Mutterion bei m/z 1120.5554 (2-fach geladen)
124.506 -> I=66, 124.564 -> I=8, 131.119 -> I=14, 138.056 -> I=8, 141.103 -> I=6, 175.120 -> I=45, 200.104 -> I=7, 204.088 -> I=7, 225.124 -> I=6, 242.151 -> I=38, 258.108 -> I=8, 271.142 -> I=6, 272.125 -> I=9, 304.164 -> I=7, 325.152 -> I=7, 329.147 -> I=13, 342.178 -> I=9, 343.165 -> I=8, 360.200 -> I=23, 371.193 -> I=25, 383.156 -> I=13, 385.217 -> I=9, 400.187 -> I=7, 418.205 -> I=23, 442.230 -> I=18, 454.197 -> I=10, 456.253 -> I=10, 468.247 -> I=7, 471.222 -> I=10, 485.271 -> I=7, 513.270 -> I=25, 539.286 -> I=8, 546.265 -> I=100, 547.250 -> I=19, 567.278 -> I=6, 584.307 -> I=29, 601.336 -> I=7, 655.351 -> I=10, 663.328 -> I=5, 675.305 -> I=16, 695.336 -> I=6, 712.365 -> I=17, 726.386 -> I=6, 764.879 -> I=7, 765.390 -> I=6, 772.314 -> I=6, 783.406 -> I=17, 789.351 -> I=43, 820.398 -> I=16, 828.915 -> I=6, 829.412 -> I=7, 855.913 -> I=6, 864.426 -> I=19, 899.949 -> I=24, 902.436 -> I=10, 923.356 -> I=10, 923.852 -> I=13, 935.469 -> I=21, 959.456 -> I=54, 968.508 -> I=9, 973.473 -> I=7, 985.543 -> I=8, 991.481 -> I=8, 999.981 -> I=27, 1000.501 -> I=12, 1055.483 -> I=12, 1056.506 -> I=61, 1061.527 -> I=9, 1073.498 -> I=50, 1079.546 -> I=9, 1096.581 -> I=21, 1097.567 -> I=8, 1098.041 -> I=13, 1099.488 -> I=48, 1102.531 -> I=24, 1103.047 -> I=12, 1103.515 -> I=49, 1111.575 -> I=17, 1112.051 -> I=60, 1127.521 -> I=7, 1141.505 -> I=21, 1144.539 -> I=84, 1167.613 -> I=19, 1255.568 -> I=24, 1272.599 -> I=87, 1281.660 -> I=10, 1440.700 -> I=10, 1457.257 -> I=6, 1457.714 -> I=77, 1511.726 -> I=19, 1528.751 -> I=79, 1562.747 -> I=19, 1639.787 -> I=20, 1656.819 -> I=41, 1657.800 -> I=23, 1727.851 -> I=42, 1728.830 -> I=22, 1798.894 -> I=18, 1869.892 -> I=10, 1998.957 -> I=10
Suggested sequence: LQEAAAQAK[Carbamidomethyl]QANGLNQENER
Certainty: probable, 90%
Mods: carbamidomethylation on K9
Molecular formula: C90H150N32O35
Monoisotopic mass: 2239.0941 Da
Matched intensity: 65%
Backbone bonds with an ion: 18 of 19
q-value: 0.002
Protein match: Laminin subunit alpha-3 (LAMA3, Q16787)
Position in protein: 2042-2061
Observed mass: 2239.096 Da
Marked peaks: y(1) = 175.120; y(2) = 304.164; y(3) = 418.205; y(4) = 547.250; y(5) = 675.305; y(6) = 789.351; y(7) = 902.436; y(8) = 959.456; y(9) = 1073.498; y(10) = 1144.539; y(11) = 1272.599; y(12) = 1457.714; y(13) = 1528.751; y(13)^2 = 764.879; y(14) = 1656.819; y(14)^2 = 828.915; y(15) = 1727.851; y(15)^2 = 864.426; y(16) = 1798.894; y(16)^2 = 899.949; y(17)^2 = 935.469; y(18) = 1998.957; y(18)^2 = 999.981; b(2) = 242.151; b(3) = 371.193; b(4) = 442.230; b(5) = 513.270; b(6) = 584.307; b(7) = 712.365; b(8) = 783.406; b(9) = 968.508; b(10) = 1096.581; b(11) = 1167.613; b(12) = 1281.660; b(14)^2 = 726.386; y(6)-17 = 772.314; y(9)-18 = 1055.483; y(10)-17 = 1127.521; y(11)-17 = 1255.568; y(12)-17 = 1440.700; y(13)-17 = 1511.726; y(14)-17 = 1639.787; y(14)-17^2 = 820.398; y(15)-17^2 = 855.913; y(18)-17^2 = 991.481; b(2)-17 = 225.124; b(6)-17 = 567.278; b(7)-17 = 695.336; b(8)-18 = 765.390; b(10)-17 = 1079.546; a(5) = 485.271; p-17^2 = 1112.051; AQ internal = 200.104; QE internal = 258.108; AAQ internal = 271.142; EAA internal = 272.125; QEA internal = 329.147; AAAQ internal = 342.178; EAAA internal = 343.165; QAK[Carbamidomethyl] internal = 385.217; QEAA internal = 400.187; y(14)^2 M+1 = 829.412

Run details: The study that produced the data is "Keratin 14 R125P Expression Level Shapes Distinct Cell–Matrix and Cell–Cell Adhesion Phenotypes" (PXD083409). The sample derives from Homo sapiens. Enzyme used for proteolysis: trypsin. Instrument of acquisition: Q Exactive HF.